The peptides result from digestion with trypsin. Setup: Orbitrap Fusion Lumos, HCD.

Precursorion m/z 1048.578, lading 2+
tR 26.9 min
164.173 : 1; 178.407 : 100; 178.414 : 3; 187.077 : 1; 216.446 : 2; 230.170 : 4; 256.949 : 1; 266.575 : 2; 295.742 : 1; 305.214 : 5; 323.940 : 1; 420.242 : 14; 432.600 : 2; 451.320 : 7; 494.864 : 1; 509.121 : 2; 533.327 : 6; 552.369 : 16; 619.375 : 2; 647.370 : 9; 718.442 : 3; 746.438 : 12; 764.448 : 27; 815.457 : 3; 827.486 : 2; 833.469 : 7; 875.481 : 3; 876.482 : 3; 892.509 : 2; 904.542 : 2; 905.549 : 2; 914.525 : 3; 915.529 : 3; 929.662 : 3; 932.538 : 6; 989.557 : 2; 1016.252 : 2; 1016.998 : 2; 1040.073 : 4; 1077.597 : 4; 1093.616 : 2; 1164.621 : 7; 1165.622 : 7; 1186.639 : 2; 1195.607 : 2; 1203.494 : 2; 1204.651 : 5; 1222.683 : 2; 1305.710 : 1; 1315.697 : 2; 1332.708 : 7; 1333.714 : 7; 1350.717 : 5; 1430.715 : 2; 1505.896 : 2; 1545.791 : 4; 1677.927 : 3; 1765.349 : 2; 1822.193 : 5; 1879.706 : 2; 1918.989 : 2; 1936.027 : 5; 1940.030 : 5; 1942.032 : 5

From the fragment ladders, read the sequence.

Neutral mass 2095.141 Da (precursor m/z 1048.578, 2+).

y series, reading in from the C-terminus, initial value water plus a proton (19.018):
y1 451.320: +432.302 = K(+304.21)
y2 552.369: +101.049 = T
y4 764.448: +212.079 = a gap consistent with D + P
y5 892.509: +128.061 = Q
y ion 1164.621: +272.112 = an unresolved gap
y ion 1350.717: +186.096 = a gap consistent with W, or S + V
From the final y ion to the whole peptide (MH+): 745.43 = an unresolved gap

In the b series, reading runs from the N-terminus and begins at a proton (1.007):
b1 420.242: +419.235 = D with the terminal +304.21
b2 533.327: +113.085 = L/I
b3 647.370: +114.043 = N
b4 746.438: +99.068 = V
b5 833.469: +87.031 = S
b6 932.538: +99.069 = V
b7 989.557: +57.019 = G
b9 1204.651: +215.094 = a gap consistent with N + T, or Q + S
b10 1332.708: +128.057 = Q

That gives [TMTpro]-DLNVSVG<215.094>Q<212.079>TK[TMTpro]; these steps do not settle the rest. Leu and Ile weigh the same, so both are written L.

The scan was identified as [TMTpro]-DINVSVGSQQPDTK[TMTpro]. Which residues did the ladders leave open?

SQ weighs 215.091, for the gap of 215.094.
PD weighs 212.080, for the gap of 212.079.
Whole peptide: calculated 2095.141 Da, measured 2095.141.

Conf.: 99%
Labelled peaks:
whole tag 305.21
b1+ 420.24
y1+ 451.32
b2+ 533.33
y2+ 552.37
a3+ 619.38
b3+ 647.37
a4+ 718.44
b4+ 746.44
y4+ 764.45
b5-H2O+ 815.46
b5+ 833.47
y5-NH3+ 875.48
y5-NH3+ isotope 876.48
y5+ 892.51
a6+ 904.54
a6+ isotope 905.55
b6-H2O+ 914.53
b6+ 932.54
b7+ 989.56
precursor-NH3++ 1040.07
y8+ 1164.62
y8+ isotope 1165.62
b9-H2O+ 1186.64
b9+ 1204.65
b10+ 1332.71
b10+ isotope 1333.71
y10+ 1350.72